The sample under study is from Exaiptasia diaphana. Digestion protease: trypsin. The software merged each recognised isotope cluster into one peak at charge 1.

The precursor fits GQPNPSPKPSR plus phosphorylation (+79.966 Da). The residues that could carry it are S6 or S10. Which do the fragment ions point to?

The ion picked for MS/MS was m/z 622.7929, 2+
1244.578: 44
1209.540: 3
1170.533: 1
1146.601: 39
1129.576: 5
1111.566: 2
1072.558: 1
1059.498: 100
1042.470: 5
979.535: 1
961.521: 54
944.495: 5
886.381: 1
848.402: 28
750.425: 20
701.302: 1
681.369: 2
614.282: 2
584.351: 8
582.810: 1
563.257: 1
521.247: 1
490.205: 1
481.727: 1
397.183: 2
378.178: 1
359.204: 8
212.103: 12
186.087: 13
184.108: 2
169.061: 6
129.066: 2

Modification site S6, peptide GQPNPS(+79.97)PKPSR. ion(s): y_3 at 359.204, y_5 at 584.351 and b_8 at 886.381 | fits: S6 | does not fit: S10.

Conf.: confident, 99%
Interpreted peaks:
* 169.061 = b_2-NH3
* 184.108 = internal-PN-CO
* 186.087 = b_2
* 212.103 = internal-PN
* 359.204 = y_3
* 397.183 = b_4
* 481.727 = y_8²⁺
* 490.205 = internal-PS(+79.97)PK
* 521.247 = y_9-H2O²⁺
* 563.257 = b_6-H3PO4
* 584.351 = y_5
* 614.282 = precursor-NH3²⁺
* 701.302 = internal-PNPS(+79.97)PK
* 750.425 = y_7-H3PO4
* 848.402 = y_7
* 886.381 = b_8
* 961.521 = y_9-H3PO4
* 1042.470 = y_9-NH3
* 1059.498 = y_9
* 1170.533 = y_10-NH3
* 1244.578 = precursor